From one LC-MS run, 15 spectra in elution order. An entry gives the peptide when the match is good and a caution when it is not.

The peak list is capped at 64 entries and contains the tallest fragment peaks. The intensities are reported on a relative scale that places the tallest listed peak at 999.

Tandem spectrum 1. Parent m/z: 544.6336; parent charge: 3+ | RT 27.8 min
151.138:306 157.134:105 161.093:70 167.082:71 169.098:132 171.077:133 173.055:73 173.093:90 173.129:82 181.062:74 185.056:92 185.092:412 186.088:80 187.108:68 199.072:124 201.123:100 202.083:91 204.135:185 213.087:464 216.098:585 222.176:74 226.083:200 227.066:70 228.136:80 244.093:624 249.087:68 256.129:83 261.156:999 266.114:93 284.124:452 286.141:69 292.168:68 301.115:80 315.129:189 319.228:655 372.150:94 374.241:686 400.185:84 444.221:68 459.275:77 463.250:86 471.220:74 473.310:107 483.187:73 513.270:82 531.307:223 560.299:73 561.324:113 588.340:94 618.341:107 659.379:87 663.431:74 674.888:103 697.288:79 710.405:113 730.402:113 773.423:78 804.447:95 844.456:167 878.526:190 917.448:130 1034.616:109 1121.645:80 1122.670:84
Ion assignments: 151.138 is y1 +K[Label:2H(4)]; 222.176 is y2 +A; 319.228 is y3 +P; 531.307 is y5 +PD; 663.431 is y6 +K[Label:2H(4)]; 878.526 is y8 +SQ; 1034.616 is y10 +GV; 1121.645 is y11 +S; 561.324 is y11^2; 618.341 is y12^2 +N; 674.888 is y13^2 +L; 710.405 is y14^2 +A; 213.087 is b2 +DP; 284.124 is b3 +A; 266.114 is b3-18; 185.092 is a2; 256.129 is a3
Call: DPALNSGVSQK[Label:2H(4)]PDPAK[Label:2H(4)]
Assignment confidence: firm, 99%
Modifications: a SILAC label on K11 and a SILAC label on K16
Molecular formula: C69H106[2H]8N20O25
Calculated mass: 1630.8766 Da
Error: +1.4 ppm

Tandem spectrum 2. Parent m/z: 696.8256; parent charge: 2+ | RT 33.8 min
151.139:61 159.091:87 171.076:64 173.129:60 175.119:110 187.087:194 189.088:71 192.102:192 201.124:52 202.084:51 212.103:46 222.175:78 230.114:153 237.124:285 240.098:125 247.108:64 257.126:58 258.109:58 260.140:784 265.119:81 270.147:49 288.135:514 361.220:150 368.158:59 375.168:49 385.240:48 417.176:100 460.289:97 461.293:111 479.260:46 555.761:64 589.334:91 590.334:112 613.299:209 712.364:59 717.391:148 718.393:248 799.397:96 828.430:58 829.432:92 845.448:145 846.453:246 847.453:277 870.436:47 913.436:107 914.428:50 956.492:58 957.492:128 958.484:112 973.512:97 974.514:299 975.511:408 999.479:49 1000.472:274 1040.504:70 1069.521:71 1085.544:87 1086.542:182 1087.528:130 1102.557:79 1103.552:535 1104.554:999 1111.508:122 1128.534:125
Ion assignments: 151.139 is y1 +K[+4.0251]; 222.175 is y2 +A; 385.240 is y3 +Y; 613.299 is y4 +C[+125.0477]; 712.364 is y5 +V; 799.397 is y6 +S; 913.436 is y7 +N; 1000.472 is y8 +S; 1128.534 is y9 +Q; 265.119 is b2 +YT; 1111.508 is y9-17; 555.761 is y9-18^2; 247.108 is b2-18; 375.168 is b3-18; 237.124 is a2
Call: YTQSNSVC[+125.0477]YAK[+4.0251]
Assignment confidence: good, 90%

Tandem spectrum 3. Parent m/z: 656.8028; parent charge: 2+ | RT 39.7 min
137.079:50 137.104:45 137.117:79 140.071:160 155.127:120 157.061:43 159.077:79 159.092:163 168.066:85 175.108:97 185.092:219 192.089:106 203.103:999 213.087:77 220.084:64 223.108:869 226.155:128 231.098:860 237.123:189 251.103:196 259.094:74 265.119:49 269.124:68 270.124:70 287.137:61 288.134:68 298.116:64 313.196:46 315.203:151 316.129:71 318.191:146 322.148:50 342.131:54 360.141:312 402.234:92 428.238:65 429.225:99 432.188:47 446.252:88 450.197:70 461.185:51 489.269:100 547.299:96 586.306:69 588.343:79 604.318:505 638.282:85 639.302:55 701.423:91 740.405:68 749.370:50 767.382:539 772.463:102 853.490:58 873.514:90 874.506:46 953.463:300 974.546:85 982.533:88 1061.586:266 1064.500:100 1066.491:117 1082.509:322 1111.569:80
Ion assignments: 155.127 is y1 +K[Label:13C(6)15N(2)]; 318.191 is y2 +Y; 446.252 is y3 +Q; 547.299 is y4 +T; 604.318 is y5 +G; 767.382 is y6 +Y; 953.463 is y7 +W; 1082.509 is y8 +E; 231.098 is b2 +TE; 360.141 is b3 +E; 137.117 is y1-18; 428.238 is y3-18; 429.225 is y3-17; 586.306 is y5-18; 749.370 is y6-18; 1064.500 is y8-18; 213.087 is b2-18; 342.131 is b3-18; 203.103 is a2; 159.077 is int. GT; 259.094 is int. EE; 269.124 is int. GTQ-18; 287.137 is int. GTQ; 288.134 is int. EW-28; 316.129 is int. EW; 450.197 is int. YGTQ; 159.092 is W immonium
Call: TEEWYGTQYK[Label:13C(6)15N(2)]
Assignment confidence: firm, 99%
Modifications: a heavy SILAC label on K10
Molecular formula: C54[13C]6H81N11[15N]2O20
Calculated mass: 1311.5863 Da
Error: +3.6 ppm

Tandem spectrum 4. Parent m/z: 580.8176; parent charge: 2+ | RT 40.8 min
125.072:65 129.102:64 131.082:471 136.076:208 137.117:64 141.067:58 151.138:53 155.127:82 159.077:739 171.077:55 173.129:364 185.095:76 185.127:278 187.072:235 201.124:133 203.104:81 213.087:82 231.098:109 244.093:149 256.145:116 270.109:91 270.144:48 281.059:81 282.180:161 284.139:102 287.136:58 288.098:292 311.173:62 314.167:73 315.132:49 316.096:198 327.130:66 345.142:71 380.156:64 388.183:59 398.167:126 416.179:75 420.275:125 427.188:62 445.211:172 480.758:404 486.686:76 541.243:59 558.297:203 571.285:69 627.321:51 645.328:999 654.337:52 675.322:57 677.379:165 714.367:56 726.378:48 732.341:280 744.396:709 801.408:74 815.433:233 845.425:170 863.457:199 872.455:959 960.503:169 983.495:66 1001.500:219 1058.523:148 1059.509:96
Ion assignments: 151.138 is y1 +K[Label:2H(4)]; 420.275 is y4 +PAT; 677.379 is y6 +EQ; 863.457 is y7 +W; 960.503 is y8 +P; 480.758 is y8^2; 201.124 is b2 +TV; 173.129 is a2
Call: TVPWEQPATK[Label:2H(4)]
Assignment confidence: fair, 75%

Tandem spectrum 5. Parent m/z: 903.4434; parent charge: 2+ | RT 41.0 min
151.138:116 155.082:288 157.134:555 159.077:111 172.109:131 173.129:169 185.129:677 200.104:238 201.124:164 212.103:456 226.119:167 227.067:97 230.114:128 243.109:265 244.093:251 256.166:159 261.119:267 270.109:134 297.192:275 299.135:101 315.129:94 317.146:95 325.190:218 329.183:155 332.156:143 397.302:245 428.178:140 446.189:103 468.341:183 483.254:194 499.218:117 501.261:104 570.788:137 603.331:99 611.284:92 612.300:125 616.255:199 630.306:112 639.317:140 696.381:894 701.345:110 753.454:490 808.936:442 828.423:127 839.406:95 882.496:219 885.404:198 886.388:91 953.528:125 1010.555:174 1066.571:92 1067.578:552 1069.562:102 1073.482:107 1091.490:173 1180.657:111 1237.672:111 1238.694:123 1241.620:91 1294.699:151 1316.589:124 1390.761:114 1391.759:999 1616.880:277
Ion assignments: 261.119 is y2 +QN; 332.156 is y3 +A; 201.124 is b2 +TV; 329.183 is b3 +Q; 501.261 is b5 +TA; 828.423 is b9; 243.109 is y2-18; 244.093 is y2-17; 315.129 is y3-17; 483.254 is b5-18; 173.129 is a2
Call: TVQTAAANAASTAASSAAQN
Assignment confidence: good, 85%
Modifications: none
Molecular formula: C71H120N24O31
Calculated mass: 1804.8551 Da
Error: +9.5 ppm

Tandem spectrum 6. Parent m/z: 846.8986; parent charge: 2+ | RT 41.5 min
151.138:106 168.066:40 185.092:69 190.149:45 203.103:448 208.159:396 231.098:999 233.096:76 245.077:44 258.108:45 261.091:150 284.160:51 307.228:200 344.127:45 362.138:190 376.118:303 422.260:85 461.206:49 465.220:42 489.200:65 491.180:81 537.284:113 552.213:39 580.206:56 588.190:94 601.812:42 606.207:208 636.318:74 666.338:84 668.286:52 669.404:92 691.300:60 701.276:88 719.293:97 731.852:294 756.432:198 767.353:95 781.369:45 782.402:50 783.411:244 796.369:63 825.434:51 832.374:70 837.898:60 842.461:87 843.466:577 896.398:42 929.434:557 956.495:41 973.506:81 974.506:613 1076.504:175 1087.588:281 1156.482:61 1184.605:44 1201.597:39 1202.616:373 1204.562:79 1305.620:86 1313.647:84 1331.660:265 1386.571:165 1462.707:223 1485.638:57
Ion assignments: 151.138 is y1 +K[Label:2H(4)]; 208.159 is y2 +G; 307.228 is y3 +V; 537.284 is y5 +DD; 669.404 is y6 +K[Label:2H(4)]; 756.432 is y7 +S; 843.466 is y8 +S; 974.506 is y9 +M; 1087.588 is y10 +L; 1202.616 is y11 +D; 601.812 is y11^2; 1331.660 is y12 +E; 666.338 is y12^2; 1462.707 is y13 +M; 731.852 is y13^2; 796.369 is y14^2 +E; 231.098 is b2 +TE; 362.138 is b3 +M; 491.180 is b4 +E; 606.207 is b5 +D; 719.293 is b6 +L; 1386.571 is b12; 1485.638 is b13 +V; 190.149 is y2-18; 956.495 is y9-18; 1184.605 is y11-18; 1313.647 is y12-18; 344.127 is b3-18; 701.276 is b6-18; 203.103 is a2; 691.300 is a6; 837.898 is p-18^2; 233.096 is int. EM-28; 245.077 is int. ED; 261.091 is int. EM; 376.118 is int. MED; 489.200 is int. MEDL
Call: TEMEDLMSSK[Label:2H(4)]DDVGK[Label:2H(4)]
Assignment confidence: firm, 99%
Modifications: a SILAC label on K10 and a SILAC label on K15
Molecular formula: C67H105[2H]8N17O29S2
Calculated mass: 1691.7834 Da
Error: -0.4 ppm

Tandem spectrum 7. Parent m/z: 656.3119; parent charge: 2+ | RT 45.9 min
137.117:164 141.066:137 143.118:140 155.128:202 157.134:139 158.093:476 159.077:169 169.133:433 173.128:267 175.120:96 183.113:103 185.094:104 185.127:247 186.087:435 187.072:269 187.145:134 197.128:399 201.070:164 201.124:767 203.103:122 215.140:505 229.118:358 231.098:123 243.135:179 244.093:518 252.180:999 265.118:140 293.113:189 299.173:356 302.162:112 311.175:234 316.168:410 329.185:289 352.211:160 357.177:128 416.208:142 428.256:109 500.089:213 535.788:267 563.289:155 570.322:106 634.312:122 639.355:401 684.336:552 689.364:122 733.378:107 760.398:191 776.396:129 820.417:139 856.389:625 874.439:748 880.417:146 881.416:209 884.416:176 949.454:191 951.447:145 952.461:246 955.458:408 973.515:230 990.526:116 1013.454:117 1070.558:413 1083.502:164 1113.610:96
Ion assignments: 155.128 is y1 +K[Label:13C(6)15N(2)]; 302.162 is y2 +M[Oxidation]; 416.208 is y3 +N; 634.312 is y5 +AF; 884.416 is y7 +SY; 1013.454 is y8 +E; 186.087 is b2 +NA; 299.173 is b3 +L; 137.117 is y1-18; 352.211 is y3-64; 733.378 is y6-64; 820.417 is y7-64; 949.454 is y8-64; 158.093 is a2
Call: NALESYAFNM[Oxidation]K[Label:13C(6)15N(2)]
Assignment confidence: good, 85%
Modifications: oxidation on M10 and a heavy SILAC label on K11
Molecular formula: C51[13C]6H86N12[15N]2O19S
Calculated mass: 1310.6056 Da
Error: +2.8 ppm

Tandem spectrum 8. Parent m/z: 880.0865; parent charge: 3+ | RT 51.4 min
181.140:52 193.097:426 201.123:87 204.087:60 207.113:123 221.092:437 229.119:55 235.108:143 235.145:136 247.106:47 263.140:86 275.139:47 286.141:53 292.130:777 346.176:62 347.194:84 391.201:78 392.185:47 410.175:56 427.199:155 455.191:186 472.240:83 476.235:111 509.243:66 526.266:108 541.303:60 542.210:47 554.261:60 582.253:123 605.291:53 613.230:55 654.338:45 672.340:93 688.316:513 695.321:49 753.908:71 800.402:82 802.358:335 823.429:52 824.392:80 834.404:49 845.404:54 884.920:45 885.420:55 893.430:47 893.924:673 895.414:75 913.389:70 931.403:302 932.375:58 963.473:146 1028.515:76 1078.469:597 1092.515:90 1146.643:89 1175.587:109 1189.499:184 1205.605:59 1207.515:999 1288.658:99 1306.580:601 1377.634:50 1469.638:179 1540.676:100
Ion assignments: 181.140 is y1 +R[Label:13C(6)]; 541.303 is y5; 672.340 is y6 +M; 800.402 is y7 +Q; 963.473 is y8 +Y; 1092.515 is y9 +E; 1205.605 is y10 +L; 1377.634 is y12 +GD; 845.404 is y15^2 +PSQ; 893.924 is y16^2 +P; 654.338 is y6-18; 392.185 is y7-17^2; 884.920 is y16-18^2; 885.420 is y16-17^2; 286.141 is b3-18; 834.404 is b8-18; 1028.515 is b10-18
Call: TTTYTQGVPPSQGDLEYQMSTTAR[Label:13C(6)]
Assignment confidence: good, 90%
Modifications: a heavy SILAC label on R24
Molecular formula: C105[13C]6H174N30O42S
Calculated mass: 2637.2324 Da
Error: +2.0 ppm

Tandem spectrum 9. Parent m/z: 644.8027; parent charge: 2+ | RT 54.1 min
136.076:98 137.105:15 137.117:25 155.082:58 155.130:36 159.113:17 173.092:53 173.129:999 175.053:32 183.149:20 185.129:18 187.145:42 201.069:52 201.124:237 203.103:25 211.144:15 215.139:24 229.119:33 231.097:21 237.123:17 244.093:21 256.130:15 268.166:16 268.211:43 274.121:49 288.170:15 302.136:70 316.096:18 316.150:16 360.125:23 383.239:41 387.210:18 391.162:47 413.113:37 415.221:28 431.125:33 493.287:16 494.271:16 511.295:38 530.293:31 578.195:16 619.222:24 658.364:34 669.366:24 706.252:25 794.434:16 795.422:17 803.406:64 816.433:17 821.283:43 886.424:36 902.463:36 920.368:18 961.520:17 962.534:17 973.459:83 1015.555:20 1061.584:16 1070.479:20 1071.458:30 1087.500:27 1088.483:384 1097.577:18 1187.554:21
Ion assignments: 155.130 is y1 +K[+8.0142]; 268.211 is y2 +L; 383.239 is y3 +D; 511.295 is y4 +Q; 658.364 is y5 +F; 886.424 is y6 +C[+125.0477]; 973.459 is y7 +S; 1088.483 is y8 +D; 1187.554 is y9 +V; 201.124 is b2 +TV; 316.150 is b3 +D; 137.117 is y1-18; 493.287 is y4-18; 494.271 is y4-17; 1070.479 is y8-18; 1071.458 is y8-17; 173.129 is a2; 229.119 is int. DL; 244.093 is int. QD; 302.136 is int. VDS; 316.096 is int. SC[+125.0477]; 391.162 is int. FQD; 413.113 is int. DSC[+125.0477]-18; 431.125 is int. DSC[+125.0477]; 578.195 is int. DSC[+125.0477]F; 619.222 is int. C[+125.0477]FQD
Call: TVDSC[+125.0477]FQDLK[+8.0142]
Assignment confidence: good, 90%

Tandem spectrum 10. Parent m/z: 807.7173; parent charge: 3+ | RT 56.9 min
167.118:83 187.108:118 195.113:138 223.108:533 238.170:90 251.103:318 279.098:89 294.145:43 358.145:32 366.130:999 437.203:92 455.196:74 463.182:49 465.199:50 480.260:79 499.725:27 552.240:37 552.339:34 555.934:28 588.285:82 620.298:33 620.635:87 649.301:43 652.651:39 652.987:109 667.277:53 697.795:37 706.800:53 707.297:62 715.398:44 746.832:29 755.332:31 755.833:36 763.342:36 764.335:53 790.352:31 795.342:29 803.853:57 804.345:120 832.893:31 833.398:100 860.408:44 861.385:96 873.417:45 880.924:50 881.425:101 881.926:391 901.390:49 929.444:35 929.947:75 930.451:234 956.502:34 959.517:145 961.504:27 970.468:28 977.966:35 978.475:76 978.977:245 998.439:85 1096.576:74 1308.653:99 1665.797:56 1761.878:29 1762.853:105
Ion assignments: 238.170 is y2 +SK[Label:2H(4)]; 715.398 is y6; 959.517 is y8 +PF; 480.260 is y8^2; 1096.576 is y9 +H; 1308.653 is y11 +PD; 1665.797 is y14 +PME; 833.398 is y14^2; 1762.853 is y15 +P; 881.926 is y15^2; 930.451 is y16^2 +P; 978.977 is y17^2 +P; 251.103 is b2 +SY; 366.130 is b3 +D; 465.199 is b4 +V; 873.417 is y15-17^2; 970.468 is y17-17^2; 223.108 is a2; 437.203 is a4; 167.118 is int. PP-28; 195.113 is int. PP; 279.098 is int. YD; 358.145 is int. PME; 455.196 is int. PPME; 649.301 is int. PPPPME; 667.277 is int. PPMEPD
Call: SYDVPPPPMEPDHPFYSNISK[Label:2H(4)]
Assignment confidence: firm, 99%
Modifications: a SILAC label on K21
Molecular formula: C111H153[2H]4N25O34S
Calculated mass: 2420.1297 Da
Error: +0.2 ppm

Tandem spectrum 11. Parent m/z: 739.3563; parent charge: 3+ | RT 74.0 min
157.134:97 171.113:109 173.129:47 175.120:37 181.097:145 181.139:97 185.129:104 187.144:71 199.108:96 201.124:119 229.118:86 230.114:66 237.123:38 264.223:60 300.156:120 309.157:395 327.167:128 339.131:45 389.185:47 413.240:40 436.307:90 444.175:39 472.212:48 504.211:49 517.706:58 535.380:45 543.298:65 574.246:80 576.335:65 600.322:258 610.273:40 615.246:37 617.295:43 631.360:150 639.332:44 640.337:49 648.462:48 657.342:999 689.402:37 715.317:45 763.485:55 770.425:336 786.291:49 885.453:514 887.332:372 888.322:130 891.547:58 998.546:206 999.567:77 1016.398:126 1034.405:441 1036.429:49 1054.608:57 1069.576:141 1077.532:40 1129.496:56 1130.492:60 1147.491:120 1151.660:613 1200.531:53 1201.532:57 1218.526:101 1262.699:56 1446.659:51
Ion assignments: 181.139 is y1 +R[Label:13C(6)]; 543.298 is y4 +TNF; 600.322 is y5 +G; 657.342 is y6 +G; 770.425 is y7 +L; 885.453 is y8 +D; 998.546 is y9 +L; 1069.576 is y10 +A; 199.108 is b2 +TP; 887.332 is b9; 1034.405 is b10 +F; 1147.491 is b11 +L; 1218.526 is b12 +A; 1446.659 is b14 +LD; 639.332 is y6-18; 181.097 is b2-18; 1016.398 is b10-18; 1129.496 is b11-18; 1200.531 is b12-18; 171.113 is a2; 157.134 is int. LA-28; 185.129 is int. LA; 201.124 is int. LD-28; 229.118 is int. LD; 300.156 is int. ALD; 413.240 is int. LALD; 1130.492 is b11-18 iso1; 1201.532 is b12-18 iso1
Call: TPDGTENGDFLALDLGGTNFR[Label:13C(6)]
Assignment confidence: firm, 98%
Modifications: a heavy SILAC label on R21
Molecular formula: C89[13C]6H144N26O35
Calculated mass: 2215.0489 Da
Error: -0.8 ppm

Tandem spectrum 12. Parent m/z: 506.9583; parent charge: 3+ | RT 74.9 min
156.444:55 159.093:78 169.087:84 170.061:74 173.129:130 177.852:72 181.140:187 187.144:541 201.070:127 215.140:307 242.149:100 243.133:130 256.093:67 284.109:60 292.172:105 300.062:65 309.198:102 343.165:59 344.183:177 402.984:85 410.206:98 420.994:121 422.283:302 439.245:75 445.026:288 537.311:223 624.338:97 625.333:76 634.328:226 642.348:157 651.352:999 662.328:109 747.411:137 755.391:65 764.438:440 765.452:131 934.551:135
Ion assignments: 181.140 is y1 +R[Label:13C(6)]; 309.198 is y2 +Q; 422.283 is y3 +L; 537.311 is y4 +D; 651.352 is y5 +N; 764.438 is y6 +I; 934.551 is y8 +GL; 215.140 is b2 +TL; 344.183 is b3 +E; 642.348 is b6 +LQG; 292.172 is y2-17; 634.328 is y5-17; 747.411 is y6-17; 624.338 is b6-18; 187.144 is a2; 242.149 is int. LQ; 243.133 is int. LE; 343.165 is int. IND
Call: TLELQGLINDLQR[Label:13C(6)]
Assignment confidence: firm, 99%
Modifications: a heavy SILAC label on R13
Molecular formula: C59[13C]6H113N19O22
Calculated mass: 1517.8509 Da
Error: +1.4 ppm

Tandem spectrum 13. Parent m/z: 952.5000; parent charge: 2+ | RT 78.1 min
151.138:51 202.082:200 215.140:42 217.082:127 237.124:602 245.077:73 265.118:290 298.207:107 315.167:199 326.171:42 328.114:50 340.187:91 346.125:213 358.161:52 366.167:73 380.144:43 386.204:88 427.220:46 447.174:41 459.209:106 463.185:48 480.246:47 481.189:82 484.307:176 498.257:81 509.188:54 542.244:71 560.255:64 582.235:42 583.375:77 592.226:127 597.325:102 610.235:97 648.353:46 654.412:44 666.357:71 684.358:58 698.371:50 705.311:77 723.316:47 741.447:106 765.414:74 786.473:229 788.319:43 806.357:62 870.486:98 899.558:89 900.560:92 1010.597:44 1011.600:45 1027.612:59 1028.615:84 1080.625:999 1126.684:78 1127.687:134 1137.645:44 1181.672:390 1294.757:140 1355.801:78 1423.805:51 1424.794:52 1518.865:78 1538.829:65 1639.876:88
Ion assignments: 151.138 is y1 +K[Label:2H(4)]; 298.207 is y2 +F; 484.307 is y4 +SV; 583.375 is y5 +V; 654.412 is y6 +A; 741.447 is y7 +S; 870.486 is y8 +E; 1080.625 is y10 +PI; 1181.672 is y11 +T; 1294.757 is y12 +L; 1423.805 is y13 +E; 1538.829 is y14 +D; 1639.876 is y15 +T; 265.118 is b2 +TY; 366.167 is b3 +T; 481.189 is b4 +D; 610.235 is b5 +E; 723.316 is b6 +L; 463.185 is b4-18; 592.226 is b5-18; 705.311 is b6-18; 806.357 is b7-18; 237.124 is a2; 215.140 is int. LT; 217.082 is int. TD; 245.077 is int. DE; 328.114 is int. TDE-18; 340.187 is int. PIE; 346.125 is int. TDE; 358.161 is int. DEL; 380.144 is int. YTD; 427.220 is int. PIES; 459.209 is int. TDEL; 498.257 is int. PIESA; 509.188 is int. YTDE; 597.325 is int. PIESAV
Call: TYTDELTPIESAVSVFK[Label:2H(4)]
Assignment confidence: firm, 99%
Modifications: a SILAC label on K17
Molecular formula: C86H130[2H]4N18O30
Calculated mass: 1902.9764 Da
Error: +4.7 ppm

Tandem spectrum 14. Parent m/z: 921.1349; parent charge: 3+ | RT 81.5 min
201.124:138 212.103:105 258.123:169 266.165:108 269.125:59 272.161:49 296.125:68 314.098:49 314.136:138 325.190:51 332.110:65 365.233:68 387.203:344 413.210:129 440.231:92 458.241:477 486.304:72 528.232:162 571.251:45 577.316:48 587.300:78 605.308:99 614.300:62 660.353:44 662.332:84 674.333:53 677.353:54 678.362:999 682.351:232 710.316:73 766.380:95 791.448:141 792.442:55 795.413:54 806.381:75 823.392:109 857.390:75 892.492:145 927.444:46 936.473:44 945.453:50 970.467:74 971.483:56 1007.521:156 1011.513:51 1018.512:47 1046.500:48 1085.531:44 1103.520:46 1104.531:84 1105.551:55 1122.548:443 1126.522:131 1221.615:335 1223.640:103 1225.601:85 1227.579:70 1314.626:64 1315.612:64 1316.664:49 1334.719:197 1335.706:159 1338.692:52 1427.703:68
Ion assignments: 266.165 is y2 +DK[Label:2H(4)]; 365.233 is y3 +V; 678.362 is y6 +PSE; 791.448 is y7 +L; 892.492 is y8 +T; 1007.521 is y9 +D; 1122.548 is y10 +D; 1221.615 is y11 +V; 201.124 is b2 +SI; 387.203 is b3 +W; 458.241 is b4 +A; 605.308 is b5 +F; 662.332 is b6 +G; 945.453 is b9 +PDA; 1046.500 is b10 +T; 1103.520 is b11 +G; 1314.626 is b13 +PN; 1427.703 is b14 +I; 660.353 is y6-18; 1104.531 is y10-18; 440.231 is b4-18; 587.300 is b5-18; 927.444 is b9-18; 577.316 is a5; 212.103 is int. PN; 258.123 is int. WA; 269.125 is int. GPN; 296.125 is int. PSE-18; 314.098 is int. DDT-18; 314.136 is int. PSE; 325.190 is int. PNI; 332.110 is int. DDT; 528.232 is int. PSEVD
Call: SIWAFGPDATGPNILVDDTLPSEVDK[Label:2H(4)]
Assignment confidence: firm, 99%
Modifications: a SILAC label on K26
Molecular formula: C124H185[2H]4N29O42
Calculated mass: 2760.3796 Da
Error: +1.2 ppm

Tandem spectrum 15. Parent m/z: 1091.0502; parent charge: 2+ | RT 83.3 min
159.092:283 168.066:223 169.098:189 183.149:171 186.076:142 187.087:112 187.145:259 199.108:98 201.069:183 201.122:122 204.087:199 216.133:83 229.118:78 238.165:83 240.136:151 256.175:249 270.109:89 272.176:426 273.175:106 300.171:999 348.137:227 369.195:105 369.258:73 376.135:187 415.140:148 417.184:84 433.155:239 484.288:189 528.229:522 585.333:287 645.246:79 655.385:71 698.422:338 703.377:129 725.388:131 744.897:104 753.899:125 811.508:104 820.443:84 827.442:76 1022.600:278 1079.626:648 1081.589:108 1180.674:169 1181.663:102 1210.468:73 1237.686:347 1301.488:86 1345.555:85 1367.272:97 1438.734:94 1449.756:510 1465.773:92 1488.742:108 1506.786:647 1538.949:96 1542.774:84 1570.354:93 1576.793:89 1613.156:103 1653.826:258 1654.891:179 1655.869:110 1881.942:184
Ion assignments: 256.175 is y2 +TK[+8.0142]; 369.258 is y3 +I; 484.288 is y4 +D; 585.333 is y5 +T; 698.422 is y6 +L; 811.508 is y7 +I; 1022.600 is y9 +PN; 1079.626 is y10 +G; 1180.674 is y11 +T; 1237.686 is y12 +G; 1449.756 is y14 +PD; 725.388 is y14^2; 1506.786 is y15 +G; 753.899 is y15^2; 827.442 is y16^2 +F; 1881.942 is y17 +C[+125.0477]; 300.171 is b2 +IW; 528.229 is b3 +C[+125.0477]; 238.165 is y2-18; 744.897 is y15-18^2; 272.176 is a2; 201.122 is int. DI-28; 229.118 is int. DI; 270.109 is int. GPD; 348.137 is int. C[+125.0477]F-28; 376.135 is int. C[+125.0477]F; 433.155 is int. C[+125.0477]FG; 159.092 is W immonium
Call: IWC[+125.0477]FGPDGTGPNILTDITK[+8.0142]
Assignment confidence: good, 90%

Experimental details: Material from Homo sapiens was analysed. Conditions of this sample: strain: HAP1; material: cells; dose: 5 µM; time: 4 hours; extract: diGly (ubiquitin remnant) peptide enrichment. Enzyme used for proteolysis: trypsin. Fragmentation: HCD; instrument: Q Exactive Plus.